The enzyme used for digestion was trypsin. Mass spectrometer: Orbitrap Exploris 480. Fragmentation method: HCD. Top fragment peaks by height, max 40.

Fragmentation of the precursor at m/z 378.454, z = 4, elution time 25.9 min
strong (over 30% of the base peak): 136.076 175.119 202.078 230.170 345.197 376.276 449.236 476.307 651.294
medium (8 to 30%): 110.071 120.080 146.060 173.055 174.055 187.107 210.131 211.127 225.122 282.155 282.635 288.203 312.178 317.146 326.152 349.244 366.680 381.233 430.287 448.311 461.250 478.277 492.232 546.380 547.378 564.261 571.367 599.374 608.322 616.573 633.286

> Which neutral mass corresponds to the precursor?
Multiplying (m/z − 1.00728) by 4 gives a neutral mass of 1509.787 Da.

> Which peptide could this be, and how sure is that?
1. (tmt)-FVLGDVSN(deam)HHR (prob. 0.99)

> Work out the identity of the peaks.
476.307  b2
230.170  whole tag
449.236  y3
175.119  y1
651.294  y5
448.311  a2
312.178  y2
187.107  internal VS
349.244  a1
110.071  immonium H
225.122  y3++
564.261  y4
326.152  y5++
317.146  y5-H2O++
633.286  y5-H2O
120.080  immonium F
366.680  y6-H2O++
282.635  y4++
173.055  internal GD

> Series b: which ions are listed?
b2.

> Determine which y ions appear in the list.
y1, y2, y3, y4 and y5.